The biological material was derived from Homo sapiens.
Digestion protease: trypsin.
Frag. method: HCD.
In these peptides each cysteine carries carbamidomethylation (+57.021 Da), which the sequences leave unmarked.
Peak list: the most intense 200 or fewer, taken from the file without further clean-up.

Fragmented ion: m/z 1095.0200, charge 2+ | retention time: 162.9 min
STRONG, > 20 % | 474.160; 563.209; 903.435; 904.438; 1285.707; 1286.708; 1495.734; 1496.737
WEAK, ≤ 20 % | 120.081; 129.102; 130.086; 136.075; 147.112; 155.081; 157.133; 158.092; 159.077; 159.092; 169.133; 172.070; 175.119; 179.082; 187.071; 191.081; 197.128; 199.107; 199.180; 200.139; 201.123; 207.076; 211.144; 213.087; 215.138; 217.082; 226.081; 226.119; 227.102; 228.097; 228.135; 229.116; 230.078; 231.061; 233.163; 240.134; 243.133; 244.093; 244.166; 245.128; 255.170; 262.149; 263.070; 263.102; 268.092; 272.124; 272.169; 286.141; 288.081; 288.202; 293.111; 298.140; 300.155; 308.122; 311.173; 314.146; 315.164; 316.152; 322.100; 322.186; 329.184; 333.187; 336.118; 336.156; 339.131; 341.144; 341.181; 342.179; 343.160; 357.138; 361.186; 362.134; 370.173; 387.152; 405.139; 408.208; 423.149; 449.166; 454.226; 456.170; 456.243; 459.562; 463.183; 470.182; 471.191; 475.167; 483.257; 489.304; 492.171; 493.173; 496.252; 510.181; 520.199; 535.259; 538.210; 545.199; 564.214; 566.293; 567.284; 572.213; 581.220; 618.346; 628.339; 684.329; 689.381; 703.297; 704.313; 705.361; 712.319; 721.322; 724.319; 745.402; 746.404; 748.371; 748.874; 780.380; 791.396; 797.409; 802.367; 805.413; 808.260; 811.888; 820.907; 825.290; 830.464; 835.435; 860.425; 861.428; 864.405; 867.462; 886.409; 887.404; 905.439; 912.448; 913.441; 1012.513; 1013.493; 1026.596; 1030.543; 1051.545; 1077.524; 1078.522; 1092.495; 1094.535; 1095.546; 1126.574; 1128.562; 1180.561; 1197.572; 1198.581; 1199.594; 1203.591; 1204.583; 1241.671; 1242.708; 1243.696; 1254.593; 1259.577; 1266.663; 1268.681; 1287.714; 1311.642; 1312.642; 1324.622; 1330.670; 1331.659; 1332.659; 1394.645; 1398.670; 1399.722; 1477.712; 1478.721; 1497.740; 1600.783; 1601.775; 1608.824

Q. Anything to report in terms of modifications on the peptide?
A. Yes, it carries carbamylation on the N-terminus.

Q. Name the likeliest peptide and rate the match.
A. [Carbamyl]-YESSALPSGQLTSLSEYASR - 0.99

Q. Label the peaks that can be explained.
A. y1 (175.119), y2 (262.149), y3 (333.187), y4 (496.252), y6 (712.319), y8 (912.448), y9 (1013.493), y10 (1126.574), y12 (1311.642), y13 (1398.670), y14 (1495.734), y14^2 (748.371), y15 (1608.824), b1 (207.076), b2 (336.118), b3 (423.149), b4 (510.181), b5 (581.220), b14 (1477.712), y1-NH3 (158.092), y2-NH3 (245.128), y14-NH3 (1478.721), b3-H2O (405.139), b4-H2O (492.171), b5-H2O (563.209), b12-H2O (1259.577), a1 (179.082), a2 (308.122), int SA (159.077), int LT-H2O (197.128), int SL (201.123), int LP (211.144), int LT (215.138), int ES (217.082), int EY (293.111), int PSGQ (370.173), int PSGQL (483.257), Imm-Y (136.075), b4-H2O+i (493.173), b5-H2O+i (564.214), y14^2+i (748.874), y12+i (1312.642), y14+i (1496.737), y14+2i (1497.740)

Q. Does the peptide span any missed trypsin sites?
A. The peptide contains none.

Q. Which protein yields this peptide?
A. Heat shock protein 75 kDa, mitochondrial (TRAP1, Q12931), residues 470 to 489.